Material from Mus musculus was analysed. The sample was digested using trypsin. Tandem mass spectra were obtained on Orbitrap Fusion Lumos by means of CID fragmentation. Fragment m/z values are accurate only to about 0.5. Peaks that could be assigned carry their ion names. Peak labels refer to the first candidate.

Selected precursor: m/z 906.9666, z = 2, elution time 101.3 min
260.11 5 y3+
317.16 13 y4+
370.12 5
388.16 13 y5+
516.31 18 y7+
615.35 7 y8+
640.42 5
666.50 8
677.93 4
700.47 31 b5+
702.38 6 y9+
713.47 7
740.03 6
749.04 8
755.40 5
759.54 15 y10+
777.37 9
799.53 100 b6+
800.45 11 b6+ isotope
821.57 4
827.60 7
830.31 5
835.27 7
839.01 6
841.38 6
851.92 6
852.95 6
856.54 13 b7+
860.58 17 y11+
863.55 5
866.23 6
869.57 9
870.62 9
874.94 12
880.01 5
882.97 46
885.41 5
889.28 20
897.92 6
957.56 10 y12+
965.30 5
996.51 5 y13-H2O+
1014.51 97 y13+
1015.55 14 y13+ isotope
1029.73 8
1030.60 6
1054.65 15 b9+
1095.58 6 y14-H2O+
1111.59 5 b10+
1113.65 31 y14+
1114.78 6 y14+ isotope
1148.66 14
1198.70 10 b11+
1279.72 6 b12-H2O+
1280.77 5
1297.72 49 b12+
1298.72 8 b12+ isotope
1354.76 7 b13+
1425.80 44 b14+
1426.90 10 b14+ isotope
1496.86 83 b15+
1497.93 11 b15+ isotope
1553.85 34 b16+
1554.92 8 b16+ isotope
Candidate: (tmt)-GENGIVGPTGSVGAAGPSG, very high
Matched intensity: 73%
Cleavages seen: 12 of 18
From protein: Collagen alpha-2(I) chain (Col1a2, Q01149)
Residues: 754-772
Taxon: Mus musculus
Observed mass: 1811.919 Da
Peptide ends: one end was not made by the enzyme
Order taken from the database: G1-I5, P17-G19